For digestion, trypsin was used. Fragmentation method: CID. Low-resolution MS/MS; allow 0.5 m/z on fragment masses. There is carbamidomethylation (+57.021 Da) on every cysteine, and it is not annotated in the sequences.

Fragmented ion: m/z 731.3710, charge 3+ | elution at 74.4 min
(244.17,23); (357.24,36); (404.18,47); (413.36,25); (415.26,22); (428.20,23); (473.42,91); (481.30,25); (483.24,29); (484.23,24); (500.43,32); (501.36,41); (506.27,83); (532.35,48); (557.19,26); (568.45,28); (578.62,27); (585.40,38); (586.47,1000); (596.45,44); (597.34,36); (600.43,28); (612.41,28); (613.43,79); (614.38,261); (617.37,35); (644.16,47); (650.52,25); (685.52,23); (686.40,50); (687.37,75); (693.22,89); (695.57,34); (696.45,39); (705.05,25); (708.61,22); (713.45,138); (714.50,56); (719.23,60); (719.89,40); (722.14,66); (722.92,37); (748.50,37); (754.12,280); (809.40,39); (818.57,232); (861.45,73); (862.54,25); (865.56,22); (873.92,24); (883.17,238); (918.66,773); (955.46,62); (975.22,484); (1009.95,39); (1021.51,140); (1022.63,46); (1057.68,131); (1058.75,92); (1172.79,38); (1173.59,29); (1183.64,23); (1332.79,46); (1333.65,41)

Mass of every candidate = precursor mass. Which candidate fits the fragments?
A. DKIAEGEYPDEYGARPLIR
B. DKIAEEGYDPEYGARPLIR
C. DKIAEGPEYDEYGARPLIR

B. Matched b and y fragment ions: 12 for A, 15 for B and 11 for C.

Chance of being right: 99%
Peaks accounted for: {"y10²⁺": 586.47, "y16²⁺": 918.66, "y17²⁺": 975.22, "y13²⁺": 754.12, "y15²⁺": 883.17, "y14²⁺": 818.57, "b9": 1021.51, "y9-NH3": 1057.68, "y9-NH3 iso1": 1058.75, "y8²⁺": 473.42, "y18³⁺": 693.22, "b6": 686.40, "b9 iso1": 1022.63, "b3": 357.24, "b5": 557.19, "y4-NH3": 481.30, "b2": 244.17, "b4": 428.20}